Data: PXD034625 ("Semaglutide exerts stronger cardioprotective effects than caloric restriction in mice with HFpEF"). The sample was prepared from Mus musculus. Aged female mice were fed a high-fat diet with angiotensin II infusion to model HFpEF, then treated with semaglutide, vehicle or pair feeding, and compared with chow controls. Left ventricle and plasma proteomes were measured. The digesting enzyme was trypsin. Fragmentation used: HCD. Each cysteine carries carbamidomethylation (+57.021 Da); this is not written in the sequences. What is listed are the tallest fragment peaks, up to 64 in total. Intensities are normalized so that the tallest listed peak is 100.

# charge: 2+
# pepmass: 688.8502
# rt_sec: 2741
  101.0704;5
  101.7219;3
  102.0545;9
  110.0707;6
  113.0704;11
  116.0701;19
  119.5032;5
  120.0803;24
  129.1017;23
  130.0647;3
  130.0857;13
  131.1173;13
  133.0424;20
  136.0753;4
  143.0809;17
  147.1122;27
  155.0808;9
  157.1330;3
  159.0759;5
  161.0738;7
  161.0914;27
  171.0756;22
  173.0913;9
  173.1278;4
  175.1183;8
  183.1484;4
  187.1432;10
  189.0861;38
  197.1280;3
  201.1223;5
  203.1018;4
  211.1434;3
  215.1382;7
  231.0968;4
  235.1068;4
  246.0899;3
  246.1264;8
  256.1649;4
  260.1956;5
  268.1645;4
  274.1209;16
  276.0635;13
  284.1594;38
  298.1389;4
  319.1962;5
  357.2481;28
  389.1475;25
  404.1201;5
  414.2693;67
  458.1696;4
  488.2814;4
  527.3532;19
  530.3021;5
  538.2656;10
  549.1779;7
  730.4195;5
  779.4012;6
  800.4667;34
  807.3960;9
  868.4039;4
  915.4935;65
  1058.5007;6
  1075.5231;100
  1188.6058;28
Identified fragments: 129.10 y1-H2O, 130.09 y1-NH3, 133.04 imm. C(cam), 147.11 y1, 155.08 GP internal, 161.09 a2, 171.08 b2-H2O, 183.15 PL-CO internal, 187.14 TL-CO internal, 189.09 b2, 197.13 TL-H2O internal, 211.14 PL internal, 215.14 TL internal, 246.13 LC-CO internal, 260.20 y2, 268.16 IGP internal, 274.12 LC internal, 276.06 CD internal, 284.16 b3-H2O, 357.25 y3, 389.15 LCD internal, 414.27 y4, 527.35 y5, 538.27 y9++, 549.18 CDLC internal, 800.47 y7, 915.49 y8, 1058.50 y9-NH3, 1075.52 y9, 1188.61 y10
Likeliest peptide: STLCDLCIGPLK
Probability: 0.99
Chemical formula: C58H101N15O19S2 | Calculated mass: 1375.6840 Da | Mass error: +1.4 ppm | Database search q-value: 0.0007 | Observed mass: 1375.686 Da | Specificity: one end was not made by the enzyme